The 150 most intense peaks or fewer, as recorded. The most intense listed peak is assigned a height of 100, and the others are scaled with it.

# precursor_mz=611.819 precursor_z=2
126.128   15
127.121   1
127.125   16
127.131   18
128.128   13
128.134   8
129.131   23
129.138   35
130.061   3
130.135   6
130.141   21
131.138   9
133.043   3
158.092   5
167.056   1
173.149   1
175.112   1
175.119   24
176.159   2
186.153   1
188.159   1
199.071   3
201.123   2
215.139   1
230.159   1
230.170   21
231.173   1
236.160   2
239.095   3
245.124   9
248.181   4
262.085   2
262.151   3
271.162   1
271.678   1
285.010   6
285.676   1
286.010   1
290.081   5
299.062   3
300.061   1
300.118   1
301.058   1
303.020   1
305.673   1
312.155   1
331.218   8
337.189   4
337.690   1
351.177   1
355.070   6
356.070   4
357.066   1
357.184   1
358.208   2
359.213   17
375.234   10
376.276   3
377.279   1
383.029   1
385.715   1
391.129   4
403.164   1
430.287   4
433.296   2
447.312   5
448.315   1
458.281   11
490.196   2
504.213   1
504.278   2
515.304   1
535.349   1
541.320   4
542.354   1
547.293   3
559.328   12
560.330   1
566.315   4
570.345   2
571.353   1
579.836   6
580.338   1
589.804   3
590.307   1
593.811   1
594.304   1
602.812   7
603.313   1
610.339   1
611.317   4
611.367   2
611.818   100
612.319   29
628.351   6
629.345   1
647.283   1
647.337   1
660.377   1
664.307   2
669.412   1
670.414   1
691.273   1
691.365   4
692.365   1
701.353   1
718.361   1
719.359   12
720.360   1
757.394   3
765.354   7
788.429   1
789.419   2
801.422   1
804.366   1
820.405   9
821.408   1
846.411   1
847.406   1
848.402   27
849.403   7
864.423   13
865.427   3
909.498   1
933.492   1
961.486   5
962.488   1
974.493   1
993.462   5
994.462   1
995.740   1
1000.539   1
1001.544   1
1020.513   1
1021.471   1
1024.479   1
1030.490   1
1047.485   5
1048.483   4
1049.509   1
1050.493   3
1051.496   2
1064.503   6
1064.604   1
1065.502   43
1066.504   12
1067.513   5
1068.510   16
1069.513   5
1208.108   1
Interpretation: (tmt)-EVTC(cam)EISR (0.99)
Molecular formula: C47[13C]4H88N13[15N]O18S | Matched intensity: 70% | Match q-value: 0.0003 | Protein match: Tapasin-related protein (TAPBPL, Q9BX59) | Taxon: Homo sapiens | Order not shown by the fragments: none
Peak labels:
126.128	tag reporter
127.121	tag reporter
127.125	tag reporter
127.131	tag reporter
128.128	tag reporter
128.134	tag reporter
129.131	tag reporter
129.138	tag reporter
130.135	tag reporter
130.141	tag reporter
131.138	tag reporter
133.043	immonium C(cam)
158.092	y1-NH3
175.119	y1
201.123	int VT
230.170	whole tag
231.173	whole tag M+1
245.124	y2-NH3
262.085	int TC(cam)
262.151	y2
290.081	int C(cam)E
331.218	a1
358.208	y3-NH3
359.213	b1
375.234	y3
391.129	int TC(cam)E
403.164	int C(cam)EI
430.287	a2
458.281	b2
490.196	int VTC(cam)E
504.213	int TC(cam)EI
504.278	y4
541.320	b3-H2O
559.328	b3
560.330	b3 M+1
602.812	precursor-H2O 2+
603.313	precursor-H2O 2+ M+1
611.818	precursor 2+
612.319	precursor 2+ M+1
647.283	y5-NH3
664.307	y5
691.365	a4
692.365	a4 M+1
701.353	b4-H2O
719.359	b4
720.360	b4 M+1
765.354	y6
820.405	a5
821.408	a5 M+1
846.411	y7-H2O
848.402	b5
849.403	b5 M+1
864.423	y7
865.427	y7 M+1
933.492	a6
961.486	b6
962.488	b6 M+1

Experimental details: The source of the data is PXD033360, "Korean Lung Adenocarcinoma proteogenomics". Sample source (organism): Homo sapiens. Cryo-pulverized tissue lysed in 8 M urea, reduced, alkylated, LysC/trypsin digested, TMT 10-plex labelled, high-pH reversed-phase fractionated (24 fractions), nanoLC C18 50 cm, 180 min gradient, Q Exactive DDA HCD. Recorded for this sample: material: lung tissue; clinical group: never-smoker lung adenocarcinoma without EGFR or ALK alteration; extract: tryptic peptides, high-pH reversed-phase fraction, global proteome; fraction: 14. Proteins were proteolysed with trypsin. Acquired on Q Exactive with HCD.